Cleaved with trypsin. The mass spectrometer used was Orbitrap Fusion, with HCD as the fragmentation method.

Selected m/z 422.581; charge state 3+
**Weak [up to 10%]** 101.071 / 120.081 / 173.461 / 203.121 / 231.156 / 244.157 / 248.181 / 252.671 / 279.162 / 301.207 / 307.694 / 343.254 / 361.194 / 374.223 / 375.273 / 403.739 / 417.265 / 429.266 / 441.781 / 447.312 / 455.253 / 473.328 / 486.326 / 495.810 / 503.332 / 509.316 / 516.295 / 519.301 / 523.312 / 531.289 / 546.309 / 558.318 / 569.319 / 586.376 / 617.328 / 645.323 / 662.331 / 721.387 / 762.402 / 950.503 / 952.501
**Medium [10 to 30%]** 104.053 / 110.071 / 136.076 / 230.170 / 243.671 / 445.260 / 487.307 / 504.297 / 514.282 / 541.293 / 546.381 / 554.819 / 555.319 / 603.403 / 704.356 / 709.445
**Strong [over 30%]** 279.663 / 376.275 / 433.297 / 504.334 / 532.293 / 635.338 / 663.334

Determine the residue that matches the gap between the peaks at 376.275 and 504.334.
With a residue mass of 128.059, glutamine (Q) matches the gap of 128.059.

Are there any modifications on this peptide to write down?
Yes. To be listed: a TMT 6/10/11-plex tag on the N-terminus and a TMT 6/10/11-plex tag on K8.

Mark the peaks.
ion	m/z
y_1 +K(+229.16)	376.28
y_2 +Q	504.33
y_2^2	252.67
y_3 +V	603.40
b_2 +(+229.16)-GS	374.22
b_3 +A	445.26
b_4 +S	532.29
b_5 +M	663.33
b_6 +V	762.40
y_2-H2O	486.33
y_2-NH3	487.31
y_2-NH3^2	244.16
y_3-NH3	586.38
b_4-H2O	514.28
b_5-H2O	645.32
a_3	417.27
a_4	504.30
a_5	635.34
imm Q	101.07
imm M	104.05
cleaved tag	230.17

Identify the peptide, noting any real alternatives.
(+229.16)-GSASMVQK(+229.16) (99%)

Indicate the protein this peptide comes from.
CXXC motif containing zinc binding protein (CZIB, Q9NWV4), residues 59 to 66.